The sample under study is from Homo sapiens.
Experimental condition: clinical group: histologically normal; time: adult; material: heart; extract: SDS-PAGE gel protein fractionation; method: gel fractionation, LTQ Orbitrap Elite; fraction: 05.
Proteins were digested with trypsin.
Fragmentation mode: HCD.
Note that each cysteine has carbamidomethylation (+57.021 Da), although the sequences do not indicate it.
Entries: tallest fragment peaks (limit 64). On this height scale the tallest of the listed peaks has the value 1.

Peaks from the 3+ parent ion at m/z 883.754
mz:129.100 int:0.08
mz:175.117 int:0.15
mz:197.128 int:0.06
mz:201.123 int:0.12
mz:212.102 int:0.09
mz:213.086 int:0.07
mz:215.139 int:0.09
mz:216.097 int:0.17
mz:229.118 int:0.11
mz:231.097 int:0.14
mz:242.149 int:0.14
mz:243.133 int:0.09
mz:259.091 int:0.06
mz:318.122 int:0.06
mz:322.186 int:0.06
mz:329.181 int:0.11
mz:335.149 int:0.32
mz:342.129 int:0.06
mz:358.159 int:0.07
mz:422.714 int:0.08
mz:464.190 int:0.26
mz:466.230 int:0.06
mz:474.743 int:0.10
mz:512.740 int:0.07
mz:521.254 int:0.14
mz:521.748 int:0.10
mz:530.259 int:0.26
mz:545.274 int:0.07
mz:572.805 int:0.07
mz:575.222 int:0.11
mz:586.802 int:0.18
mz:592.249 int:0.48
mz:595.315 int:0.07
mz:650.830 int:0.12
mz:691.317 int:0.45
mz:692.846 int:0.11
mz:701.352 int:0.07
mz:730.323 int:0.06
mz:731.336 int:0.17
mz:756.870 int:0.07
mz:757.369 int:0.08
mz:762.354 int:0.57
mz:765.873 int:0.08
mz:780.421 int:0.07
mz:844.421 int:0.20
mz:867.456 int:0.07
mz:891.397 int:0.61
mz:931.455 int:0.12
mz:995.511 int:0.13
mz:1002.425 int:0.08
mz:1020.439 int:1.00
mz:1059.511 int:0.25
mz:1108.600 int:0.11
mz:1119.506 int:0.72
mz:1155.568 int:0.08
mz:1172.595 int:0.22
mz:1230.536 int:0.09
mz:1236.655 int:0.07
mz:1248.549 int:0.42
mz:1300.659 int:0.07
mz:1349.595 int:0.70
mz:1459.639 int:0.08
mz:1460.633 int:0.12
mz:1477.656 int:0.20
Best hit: [Acetyl]-KKMDADLSQLQTEVEEAVQECR (0.98)
PTMs: acetylation on the N-terminus
Intensity explained: 89%
Source protein: Myosin-7 (MYH7, P12883)
Residues: 1728-1749
Residues the ladder does not order: K1-D4, A5-D6
Ions assigned: 175.117 [y1+], 201.123 [internal-LS], 213.086 [internal-TE-H2O], 216.097 [internal-SQ], 229.118 [internal-DL], 231.097 [internal-TE], 242.149 [internal-QL], 259.091 [internal-EE], 318.122 [y2-NH3+], 329.181 [internal-LSQ], 335.149 [y2+], 358.159 [internal-EVE], 422.714 [b7++], 464.190 [y3+], 466.230 [b8++], 521.254 [b9-H2O++], 521.748 [b9-NH3++], 530.259 [b9++], 545.274 [b4+], 575.222 [y4-NH3+], 586.802 [b10++], 592.249 [y4+], 650.830 [b11++], 691.317 [y5+], 692.846 [b12-NH3++], 701.352 [b12++], 730.323 [y12-H2O++], 731.336 [b6+], 756.870 [b13-H2O++], 757.369 [b13-H2O++ 13C], 762.354 [y6+], 765.873 [b13++], 844.421 [b7+], 891.397 [y7+], 931.455 [b8+], 1002.425 [y8-H2O+], 1020.439 [y8+], 1059.511 [b9+], 1119.506 [y9+], 1155.568 [b10-NH3+], 1172.595 [b10+], 1230.536 [y10-H2O+], 1248.549 [y10+], 1300.659 [b11+], 1349.595 [y11+], 1459.639 [y12-H2O+], 1460.633 [y12-NH3+], 1477.656 [y12+]